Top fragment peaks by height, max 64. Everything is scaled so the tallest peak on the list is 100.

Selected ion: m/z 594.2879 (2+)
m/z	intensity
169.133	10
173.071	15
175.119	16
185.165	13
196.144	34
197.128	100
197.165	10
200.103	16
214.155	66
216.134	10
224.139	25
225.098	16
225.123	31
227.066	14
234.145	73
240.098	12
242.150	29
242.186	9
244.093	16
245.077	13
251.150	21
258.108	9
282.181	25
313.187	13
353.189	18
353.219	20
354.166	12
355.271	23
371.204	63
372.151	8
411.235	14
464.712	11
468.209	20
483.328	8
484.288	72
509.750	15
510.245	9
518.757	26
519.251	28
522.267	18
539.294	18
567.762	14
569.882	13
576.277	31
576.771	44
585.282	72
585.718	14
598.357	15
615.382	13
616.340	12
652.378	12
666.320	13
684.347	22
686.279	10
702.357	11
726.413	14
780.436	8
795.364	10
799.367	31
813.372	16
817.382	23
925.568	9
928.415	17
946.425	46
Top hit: QLEDW[Dioxidation]LHSK
Match confidence: 90%
Modifications: dioxidation on W5 | Chemical formula: C52H78N14O18 | Monoisotopic mass: 1186.5619 Da | Mass error: -0.5 ppm | Share of listed intensity explained: 47% | Cleavages seen: 5 of 8 | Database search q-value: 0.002 | From protein: DNA repair protein RAD50 (RAD50, Q92878) | Measured neutral mass: 1186.561 Da | Stretches of unproven order: Q1-L2, E3-D4, S8-K9
Peak labels: 214.16 (a2), 216.13 (y2-H2O), 224.14 (b2-H2O), 225.10 (internal-HS), 225.12 (b2-NH3), 227.07 (internal-ED-H2O), 234.15 (y2), 242.15 (b2), 245.08 (internal-ED), 251.15 (internal-LH), 354.17 (b3-NH3), 371.20 (y3), 464.71 (y7-H2O++), 468.21 (b4-H2O), 484.29 (y4), 585.28 (p-H2O++), 684.35 (y5-H2O), 686.28 (b5-H2O), 702.36 (y5), 799.37 (b6-H2O), 928.42 (y7-H2O), 946.43 (y7)

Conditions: The sample was sourced from Homo sapiens. Sample conditions: material: purified recombinant MRN complex with ATM and DNA; strain: Expi293F (expression host); treatment: BS3 crosslinking with 80 bp dsDNA, ATP and ATM; extract: in-gel trypsin digest. Digest: trypsin. Instrument | Orbitrap Exploris 480. Processing: isotope clusters collapsed and converted to charge 1; other peaks left as measured.